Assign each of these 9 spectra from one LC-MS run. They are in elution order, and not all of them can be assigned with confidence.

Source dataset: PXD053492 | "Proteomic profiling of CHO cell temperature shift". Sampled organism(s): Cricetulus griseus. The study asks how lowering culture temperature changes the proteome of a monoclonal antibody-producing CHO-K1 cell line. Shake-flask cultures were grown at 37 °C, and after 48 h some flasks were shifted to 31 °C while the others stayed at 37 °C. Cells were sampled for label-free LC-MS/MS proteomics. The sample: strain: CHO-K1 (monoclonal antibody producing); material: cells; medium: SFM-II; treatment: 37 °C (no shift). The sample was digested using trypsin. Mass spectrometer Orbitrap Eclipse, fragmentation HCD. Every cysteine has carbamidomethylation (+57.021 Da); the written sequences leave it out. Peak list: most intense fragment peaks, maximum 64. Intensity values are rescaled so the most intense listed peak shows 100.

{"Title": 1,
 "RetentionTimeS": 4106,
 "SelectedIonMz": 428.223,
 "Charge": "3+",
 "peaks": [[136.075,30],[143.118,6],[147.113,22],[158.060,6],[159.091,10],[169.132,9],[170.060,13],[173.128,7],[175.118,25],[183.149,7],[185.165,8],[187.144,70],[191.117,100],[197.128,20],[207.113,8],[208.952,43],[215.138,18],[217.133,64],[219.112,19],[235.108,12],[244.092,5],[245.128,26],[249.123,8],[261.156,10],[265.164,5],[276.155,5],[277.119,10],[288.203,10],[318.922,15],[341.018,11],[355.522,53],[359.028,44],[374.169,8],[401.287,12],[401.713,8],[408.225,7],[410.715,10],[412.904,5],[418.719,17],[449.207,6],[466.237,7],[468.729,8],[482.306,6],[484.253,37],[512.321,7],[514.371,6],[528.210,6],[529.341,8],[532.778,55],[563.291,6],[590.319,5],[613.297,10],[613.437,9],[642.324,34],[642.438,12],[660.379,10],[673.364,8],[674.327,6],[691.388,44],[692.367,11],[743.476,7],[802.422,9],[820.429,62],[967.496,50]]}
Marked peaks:
147.113 y1
691.388 y6
820.429 y7
410.715 y7++
967.496 y8
484.253 y8++
532.778 y9++
355.522 y9+++
219.112 b2
802.422 y7-H2O
401.713 y7-H2O++
191.117 a2
374.169 int PFE
674.327 int PFESGR
Call: AFPFESGRPFK (firm, 99%)
Share of listed intensity explained: 40% | Bond coverage: 5 of 10 | Order taken from the database: A1-F2, S6-F10

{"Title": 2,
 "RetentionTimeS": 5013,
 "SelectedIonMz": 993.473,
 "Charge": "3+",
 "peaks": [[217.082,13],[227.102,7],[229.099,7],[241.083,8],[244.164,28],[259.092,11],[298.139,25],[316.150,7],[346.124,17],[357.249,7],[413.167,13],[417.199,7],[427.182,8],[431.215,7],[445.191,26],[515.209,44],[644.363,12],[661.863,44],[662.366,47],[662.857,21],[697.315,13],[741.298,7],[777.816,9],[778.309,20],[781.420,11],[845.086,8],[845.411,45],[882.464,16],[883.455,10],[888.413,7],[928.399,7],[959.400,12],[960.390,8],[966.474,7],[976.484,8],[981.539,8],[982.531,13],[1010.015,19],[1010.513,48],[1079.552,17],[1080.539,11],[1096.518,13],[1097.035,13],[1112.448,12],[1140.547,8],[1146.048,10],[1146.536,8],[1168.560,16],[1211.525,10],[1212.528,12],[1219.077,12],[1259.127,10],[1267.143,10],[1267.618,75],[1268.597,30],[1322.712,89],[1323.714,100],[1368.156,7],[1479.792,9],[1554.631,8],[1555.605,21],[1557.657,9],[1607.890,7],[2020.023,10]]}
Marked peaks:
244.164 y2
357.249 y3
644.363 y6
781.420 y7
882.464 y8
981.539 y9
1322.712 y12
661.863 y12++
2020.023 y19
1010.513 y19++
1096.518 y21++
1168.560 y23++
1219.077 y24++
1267.618 y25++
316.150 b3
445.191 b4
959.400 b10
298.139 b3-H2O
427.182 b4-H2O
417.199 a4
217.082 int SE
227.102 int EP
229.099 int PM
241.083 int EE-H2O
259.092 int EE
346.124 int SEE
413.167 int DPEA
515.209 int PTGSGD
662.366 y12++ isotope
1323.714 y12 isotope
Call: VSEEPTGSGDPEADQ(deam)GVPMLVTHGTELPK (tentative, 55%)

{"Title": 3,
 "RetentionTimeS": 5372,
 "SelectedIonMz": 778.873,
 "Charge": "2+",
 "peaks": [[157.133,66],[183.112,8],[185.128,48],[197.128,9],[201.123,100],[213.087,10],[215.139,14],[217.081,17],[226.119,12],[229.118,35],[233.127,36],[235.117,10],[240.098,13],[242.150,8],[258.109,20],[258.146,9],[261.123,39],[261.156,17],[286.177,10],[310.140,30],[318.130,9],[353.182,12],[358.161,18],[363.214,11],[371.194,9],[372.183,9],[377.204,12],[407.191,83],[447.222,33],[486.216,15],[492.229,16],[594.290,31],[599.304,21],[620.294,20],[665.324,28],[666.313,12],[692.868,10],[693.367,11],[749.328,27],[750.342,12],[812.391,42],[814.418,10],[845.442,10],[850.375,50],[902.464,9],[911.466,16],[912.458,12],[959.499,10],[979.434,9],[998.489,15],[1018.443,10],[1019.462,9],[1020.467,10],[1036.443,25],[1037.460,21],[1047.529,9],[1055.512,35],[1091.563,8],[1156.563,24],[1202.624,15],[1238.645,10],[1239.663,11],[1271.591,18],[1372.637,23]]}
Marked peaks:
261.156 y2
447.222 y4
594.290 y5
665.324 y6
812.391 y7
911.466 y8
998.489 y9
1055.512 y10
1156.563 y11
1271.591 y12
1372.637 y13
185.128 b2
286.177 b3
372.183 y3-H2O
157.133 a2
318.130 int TDT
Call: ALTDTGSVFAFGENK (good, 90%)
Share of listed intensity explained: 32% | Bond coverage: 11 of 14 | Source protein: Protein RCC2 (Rcc2, A0A3L7I8Y1) | Order taken from the database: A1-L2, G12-E13, N14-K15

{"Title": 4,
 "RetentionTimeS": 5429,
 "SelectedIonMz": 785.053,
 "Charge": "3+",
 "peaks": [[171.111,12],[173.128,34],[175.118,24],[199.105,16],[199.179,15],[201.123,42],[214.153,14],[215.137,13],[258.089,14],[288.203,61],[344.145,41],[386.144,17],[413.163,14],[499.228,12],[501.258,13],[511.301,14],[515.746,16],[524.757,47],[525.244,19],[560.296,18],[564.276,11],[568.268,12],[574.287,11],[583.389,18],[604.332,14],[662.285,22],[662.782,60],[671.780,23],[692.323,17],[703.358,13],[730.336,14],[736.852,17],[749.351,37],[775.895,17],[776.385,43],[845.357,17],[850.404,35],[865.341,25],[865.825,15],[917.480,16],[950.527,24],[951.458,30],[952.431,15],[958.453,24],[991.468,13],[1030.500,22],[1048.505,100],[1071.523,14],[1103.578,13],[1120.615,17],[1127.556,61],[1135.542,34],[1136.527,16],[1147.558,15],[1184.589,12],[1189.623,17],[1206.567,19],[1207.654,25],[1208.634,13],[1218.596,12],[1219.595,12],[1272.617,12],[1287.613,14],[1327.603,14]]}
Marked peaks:
175.118 y1
288.203 y2
692.323 y6
749.351 y7
850.404 y8
951.458 y9
1135.542 y11
568.268 y11++
1206.567 y12
201.123 b2
583.389 b5
1048.505 b10
524.757 b10++
1147.558 b11
574.287 b11++
1218.596 b12
515.746 y10-H2O++
1287.613 y13-H2O
950.527 b10-H3PO4
1030.500 b10-H2O
1207.654 b13-H3PO4
604.332 b13-H3PO4++
173.128 a2
171.111 int VA
199.105 int PT
1219.595 b12 isotope
Call: TVIRLPS(ph)GSGVASPTTGSAMDIR (tentative, 50%); else TVIRLPSGS(ph)GVASPTTGSAMDIR (tentative, 45%)

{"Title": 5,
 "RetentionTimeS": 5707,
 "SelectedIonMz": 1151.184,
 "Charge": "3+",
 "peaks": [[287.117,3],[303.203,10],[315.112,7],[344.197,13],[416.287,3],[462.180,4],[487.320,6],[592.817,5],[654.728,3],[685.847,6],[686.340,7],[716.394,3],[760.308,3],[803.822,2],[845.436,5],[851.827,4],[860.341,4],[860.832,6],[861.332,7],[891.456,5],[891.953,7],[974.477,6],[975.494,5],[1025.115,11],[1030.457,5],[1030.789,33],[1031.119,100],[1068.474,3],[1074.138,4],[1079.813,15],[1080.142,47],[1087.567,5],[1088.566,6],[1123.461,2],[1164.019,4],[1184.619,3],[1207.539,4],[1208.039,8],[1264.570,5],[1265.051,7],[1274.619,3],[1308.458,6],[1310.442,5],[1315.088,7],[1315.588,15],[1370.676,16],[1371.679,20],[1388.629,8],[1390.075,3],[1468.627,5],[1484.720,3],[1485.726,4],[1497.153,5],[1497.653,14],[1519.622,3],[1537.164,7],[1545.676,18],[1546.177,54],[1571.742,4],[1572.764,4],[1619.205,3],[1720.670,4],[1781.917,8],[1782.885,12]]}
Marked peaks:
303.203 y3
416.287 y4
487.320 y5
716.394 y7
845.436 y8
974.477 y9
1087.567 y10
1370.676 y13
685.847 y13++
1485.726 y14
1572.764 y15
1782.885 y17
891.953 y17++
1164.019 y21++
1207.539 y22++
1264.570 y23++
1315.088 y24++
1388.629 y25++
1468.627 y26++
1497.153 y27++
1545.676 y28++
1030.789 y28+++
1619.205 y29++
1079.813 y29+++
1537.164 y28-NH3++
344.197 b3-H2O
315.112 int PGC
462.180 int FPGC
1031.119 y28+++ isotope
1080.142 y29+++ isotope
1088.566 y10 isotope
1208.039 y22++ isotope
1315.588 y24++ isotope
1371.679 y13 isotope
1497.653 y27++ isotope
1546.177 y28++ isotope
Call: ITFPGCFTNSCCSHPLSN(deam)PGELEENDAIGVK (fair, 70%)

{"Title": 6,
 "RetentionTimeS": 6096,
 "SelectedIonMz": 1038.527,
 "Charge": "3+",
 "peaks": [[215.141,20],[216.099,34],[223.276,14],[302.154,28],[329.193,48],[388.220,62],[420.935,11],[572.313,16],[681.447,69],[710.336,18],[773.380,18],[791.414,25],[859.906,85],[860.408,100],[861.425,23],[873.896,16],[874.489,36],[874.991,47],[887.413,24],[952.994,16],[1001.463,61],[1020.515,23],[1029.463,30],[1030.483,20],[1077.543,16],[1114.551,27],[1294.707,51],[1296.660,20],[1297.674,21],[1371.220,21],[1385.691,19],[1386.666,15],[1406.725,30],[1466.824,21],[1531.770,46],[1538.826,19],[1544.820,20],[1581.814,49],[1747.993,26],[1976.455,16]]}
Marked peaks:
329.193 y3
773.380 y7
887.413 y8
1001.463 y9
1114.551 y10
1385.691 y13
1581.814 y15
791.414 y15++
1371.220 y27++
1406.725 y28++
302.154 b3
710.336 b15++
Call: MAVAAQEGN(deam)AHPLGALPVGTLINNVESEPGR (tentative, 40%); else MAVAAQEGNAHPLGALPVGTLINNVESEPGR as its M+1 isotope (speculative, 25%); else MAVAAQ(deam)EGNAHPLGALPVGTLINNVESEPGR (speculative, 20%)

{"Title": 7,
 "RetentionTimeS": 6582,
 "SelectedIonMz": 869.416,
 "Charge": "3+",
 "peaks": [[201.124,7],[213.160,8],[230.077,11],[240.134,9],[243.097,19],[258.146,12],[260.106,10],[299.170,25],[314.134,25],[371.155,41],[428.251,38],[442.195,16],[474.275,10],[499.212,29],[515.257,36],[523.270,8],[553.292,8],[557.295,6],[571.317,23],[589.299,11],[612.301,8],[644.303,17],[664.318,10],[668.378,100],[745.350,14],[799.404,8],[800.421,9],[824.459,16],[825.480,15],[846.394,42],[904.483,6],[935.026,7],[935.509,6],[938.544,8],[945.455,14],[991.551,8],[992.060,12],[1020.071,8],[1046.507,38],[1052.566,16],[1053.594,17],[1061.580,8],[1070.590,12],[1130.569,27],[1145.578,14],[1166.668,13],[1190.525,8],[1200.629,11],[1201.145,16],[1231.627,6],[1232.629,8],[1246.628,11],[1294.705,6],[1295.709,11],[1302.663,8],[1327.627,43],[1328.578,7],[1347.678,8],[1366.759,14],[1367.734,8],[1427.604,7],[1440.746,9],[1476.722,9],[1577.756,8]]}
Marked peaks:
428.251 y4
557.295 y5
904.483 y8
1130.569 y10
1231.627 y11
1302.663 y12
260.106 b3
800.421 y7-NH3
1232.629 y11 isotope
Call: GAMAPN(deam)FSSAAGQLATPESFIEPPSK (tentative, 40%); else GAMAPNFSSAAGQLATPESFIEPPSK as its M+1 isotope (speculative, 35%); else GAMAPNFSSAAGQ(deam)LATPESFIEPPSK (speculative, 15%)

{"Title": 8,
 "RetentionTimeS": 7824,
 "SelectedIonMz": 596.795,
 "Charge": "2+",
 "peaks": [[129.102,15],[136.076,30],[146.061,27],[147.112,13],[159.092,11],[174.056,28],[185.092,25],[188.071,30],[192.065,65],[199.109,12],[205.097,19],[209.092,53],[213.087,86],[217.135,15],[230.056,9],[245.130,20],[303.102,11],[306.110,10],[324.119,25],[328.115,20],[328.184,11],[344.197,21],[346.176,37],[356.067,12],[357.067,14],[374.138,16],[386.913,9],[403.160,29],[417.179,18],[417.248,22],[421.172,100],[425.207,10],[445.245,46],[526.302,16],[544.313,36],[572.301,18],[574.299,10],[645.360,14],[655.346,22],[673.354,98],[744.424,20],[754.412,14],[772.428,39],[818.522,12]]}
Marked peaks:
209.092 y1
324.119 y2
421.172 y3
199.109 b2
346.176 b3
445.245 b4
544.313 b5
673.354 b6
772.428 b7
306.110 y2-H2O
403.160 y3-H2O
526.302 b5-H2O
655.346 b6-H2O
754.412 b7-H2O
417.248 a4
645.360 a6
744.424 a7
185.092 int PD-CO
213.087 int PD
217.135 int PF-CO
245.130 int PF
328.184 int VVE
344.197 int PFV
159.092 immonium W
Call: TPFVVEVPDW(kyn) (good, 90%)
Share of listed intensity explained: 67% | Bond coverage: 8 of 9 | Order taken from the database: T1-P2

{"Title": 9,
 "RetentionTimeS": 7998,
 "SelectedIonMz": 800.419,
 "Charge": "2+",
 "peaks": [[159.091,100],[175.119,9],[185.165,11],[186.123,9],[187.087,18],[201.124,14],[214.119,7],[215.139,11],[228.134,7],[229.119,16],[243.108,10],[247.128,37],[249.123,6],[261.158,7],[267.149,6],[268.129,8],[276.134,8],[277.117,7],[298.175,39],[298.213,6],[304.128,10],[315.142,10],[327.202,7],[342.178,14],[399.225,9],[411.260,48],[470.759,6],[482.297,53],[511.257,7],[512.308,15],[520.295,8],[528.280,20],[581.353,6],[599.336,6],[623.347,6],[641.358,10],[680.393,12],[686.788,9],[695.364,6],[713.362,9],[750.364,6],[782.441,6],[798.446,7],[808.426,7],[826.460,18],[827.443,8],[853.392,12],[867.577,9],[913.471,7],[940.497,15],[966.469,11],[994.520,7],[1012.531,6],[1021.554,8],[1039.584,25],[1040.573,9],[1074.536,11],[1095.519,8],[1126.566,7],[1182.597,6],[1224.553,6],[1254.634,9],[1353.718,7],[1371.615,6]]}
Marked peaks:
247.128 y2
315.142 b3
713.362 b7
826.460 b8
913.471 b9
1012.531 b10
1254.634 b12
1353.718 b13
229.119 y2-H2O
695.364 b7-H2O
808.426 b8-H2O
994.520 b10-H2O
798.446 a8
327.202 int NVI
342.178 int VQN
512.308 int PSTLL
599.336 int PSTLLS
159.091 immonium W
Call: GAWPSTLLSVQNVID (firm, 99%)
Share of listed intensity explained: 35% | Bond coverage: 7 of 14 | Source protein: Cathepsin Z (ctsz, Q9EPP7) | Order taken from the database: G1-W3, P4-L7, Q11-N12, I14-D15